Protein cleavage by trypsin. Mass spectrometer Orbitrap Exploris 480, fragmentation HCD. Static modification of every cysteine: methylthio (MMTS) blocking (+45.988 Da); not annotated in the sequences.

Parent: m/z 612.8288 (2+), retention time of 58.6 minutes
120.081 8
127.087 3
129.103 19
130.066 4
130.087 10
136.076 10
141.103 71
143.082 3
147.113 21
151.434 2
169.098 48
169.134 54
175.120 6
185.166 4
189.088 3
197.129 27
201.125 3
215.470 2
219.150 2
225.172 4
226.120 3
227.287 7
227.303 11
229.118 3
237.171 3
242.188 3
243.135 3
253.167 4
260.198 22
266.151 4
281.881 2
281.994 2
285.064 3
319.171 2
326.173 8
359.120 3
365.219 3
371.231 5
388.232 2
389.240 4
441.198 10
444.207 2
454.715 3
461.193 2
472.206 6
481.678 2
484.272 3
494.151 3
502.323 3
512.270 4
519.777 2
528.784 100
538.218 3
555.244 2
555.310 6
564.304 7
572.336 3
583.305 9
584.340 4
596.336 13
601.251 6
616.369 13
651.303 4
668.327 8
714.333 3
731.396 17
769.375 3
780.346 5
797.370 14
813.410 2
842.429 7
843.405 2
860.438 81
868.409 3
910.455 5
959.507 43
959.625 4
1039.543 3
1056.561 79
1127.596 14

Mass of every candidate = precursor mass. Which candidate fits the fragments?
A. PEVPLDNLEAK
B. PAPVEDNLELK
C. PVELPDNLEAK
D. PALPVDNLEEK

Answer: B

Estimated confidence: confident
Identified fragments:
| m/z | ion |
|---|---|
| 129.103 | y1-H2O |
| 130.087 | y1-NH3 |
| 141.103 | a2 |
| 147.113 | y1 |
| 169.098 | b2 |
| 169.134 | PV-CO internal |
| 197.129 | PV internal |
| 201.125 | VE-CO internal |
| 229.118 | VE internal |
| 242.188 | y2-H2O |
| 243.135 | LE internal |
| 260.198 | y2 |
| 266.151 | b3 |
| 326.173 | PVE internal |
| 359.120 | EDN internal |
| 365.219 | b4 |
| 371.231 | y3-H2O |
| 389.240 | y3 |
| 441.198 | PVED internal |
| 472.206 | EDNL internal |
| 502.323 | y4 |
| 519.777 | y9-H2O^2+ |
| 528.784 | y9^2+ |
| 555.244 | PVEDN internal |
| 564.304 | y10^2+ |
| 616.369 | y5 |
| 668.327 | PVEDNL internal |
| 731.396 | y6 |
| 842.429 | y7-H2O |
| 843.405 | y7-NH3 |
| 860.438 | y7 |
| 959.507 | y8 |
| 1039.543 | y9-NH3 |
| 1056.561 | y9 |
| 1127.596 | y10 |